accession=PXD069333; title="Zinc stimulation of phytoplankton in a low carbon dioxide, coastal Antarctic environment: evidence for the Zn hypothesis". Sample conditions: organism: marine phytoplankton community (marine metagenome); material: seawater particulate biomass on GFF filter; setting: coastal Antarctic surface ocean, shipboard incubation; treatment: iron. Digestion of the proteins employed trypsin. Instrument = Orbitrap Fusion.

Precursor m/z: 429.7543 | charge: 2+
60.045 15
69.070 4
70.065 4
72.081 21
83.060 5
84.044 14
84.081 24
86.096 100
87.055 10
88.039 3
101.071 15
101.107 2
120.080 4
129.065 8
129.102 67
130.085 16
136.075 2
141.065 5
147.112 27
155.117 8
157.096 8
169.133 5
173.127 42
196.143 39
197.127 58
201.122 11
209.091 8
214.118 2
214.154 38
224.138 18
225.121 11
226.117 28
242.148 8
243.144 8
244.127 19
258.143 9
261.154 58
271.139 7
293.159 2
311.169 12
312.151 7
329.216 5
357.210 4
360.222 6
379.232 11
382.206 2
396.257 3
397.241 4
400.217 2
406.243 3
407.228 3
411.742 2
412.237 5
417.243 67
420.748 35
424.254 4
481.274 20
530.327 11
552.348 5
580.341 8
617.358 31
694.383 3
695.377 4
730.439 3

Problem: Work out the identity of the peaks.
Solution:
| m/z | ion |
|---|---|
| 60.045 | immonium S |
| 72.081 | immonium V |
| 84.044 | immonium Q-17 |
| 84.081 | immonium K-17 |
| 86.096 | immonium L/I |
| 87.055 | immonium N |
| 101.071 | a1 |
| 101.107 | immonium K |
| 129.102 | y1-18 |
| 130.085 | y1-17 |
| 147.112 | y1 |
| 157.096 | int(GV) |
| 173.127 | int(LS-28) |
| 201.122 | int(LS) |
| 214.118 | int(VN) |
| 214.154 | a2 |
| 224.138 | b2-18 |
| 225.121 | b2-17 |
| 242.148 | b2 |
| 243.144 | y2-18 |
| 244.127 | y2-17 |
| 258.143 | int(SIG) |
| 261.154 | y2 |
| 271.139 | int(GVN) |
| 311.169 | b3-18 |
| 312.151 | b3-17 |
| 357.210 | y7-17^2+ |
| 360.222 | y3 |
| 400.217 | y4-17 |
| 417.243 | y4 |
| 420.748 | precursor-18^2+ |
| 424.254 | b4-18 |
| 481.274 | b5-18 |
| 530.327 | y5 |
| 580.341 | b6-18 |
| 617.358 | y6 |
| 694.383 | b7-18 |
| 730.439 | y7 |

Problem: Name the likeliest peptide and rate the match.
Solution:
1) QLSIGVNK, very high

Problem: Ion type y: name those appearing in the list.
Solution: y1, y2, y3, y4, y5, y6 and y7.

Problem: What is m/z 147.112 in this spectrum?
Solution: Ion: y1. m/z: 147.112. Corresponds to the last residue (K), charge 1+.